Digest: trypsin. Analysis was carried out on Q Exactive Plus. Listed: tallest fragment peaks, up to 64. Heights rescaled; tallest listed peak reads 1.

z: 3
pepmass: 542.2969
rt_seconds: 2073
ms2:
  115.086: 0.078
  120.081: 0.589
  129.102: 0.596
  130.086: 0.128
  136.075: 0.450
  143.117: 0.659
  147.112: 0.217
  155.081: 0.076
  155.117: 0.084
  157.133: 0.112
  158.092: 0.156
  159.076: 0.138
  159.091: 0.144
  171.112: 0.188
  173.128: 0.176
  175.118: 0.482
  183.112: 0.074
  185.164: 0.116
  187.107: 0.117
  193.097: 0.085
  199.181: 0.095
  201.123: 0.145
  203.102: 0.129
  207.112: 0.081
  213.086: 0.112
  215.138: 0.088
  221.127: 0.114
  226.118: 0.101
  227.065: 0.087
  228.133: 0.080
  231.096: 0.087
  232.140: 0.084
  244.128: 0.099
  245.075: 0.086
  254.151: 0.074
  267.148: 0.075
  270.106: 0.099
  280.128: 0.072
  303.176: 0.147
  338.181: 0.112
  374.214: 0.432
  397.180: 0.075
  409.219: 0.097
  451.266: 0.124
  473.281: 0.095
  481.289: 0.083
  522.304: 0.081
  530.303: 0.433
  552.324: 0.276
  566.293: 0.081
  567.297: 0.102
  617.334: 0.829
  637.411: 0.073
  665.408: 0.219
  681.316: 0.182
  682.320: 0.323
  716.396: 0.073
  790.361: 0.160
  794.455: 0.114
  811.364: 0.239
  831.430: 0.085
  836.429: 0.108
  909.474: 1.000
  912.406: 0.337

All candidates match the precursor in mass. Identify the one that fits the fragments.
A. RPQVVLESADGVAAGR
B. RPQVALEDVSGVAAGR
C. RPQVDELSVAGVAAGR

(B)

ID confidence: 99%
Fragment assignments:
158.092 y1-NH3
175.118 y1
226.118 internal VSG-H2O
228.133 internal GVA
232.140 y2
244.128 internal VSG
303.176 y3
374.214 y4
473.281 y5
481.289 b4
530.303 y6
552.324 b5
617.334 y7
637.411 a6
665.408 b6
716.396 y8
794.455 b7
831.430 y9
909.474 b8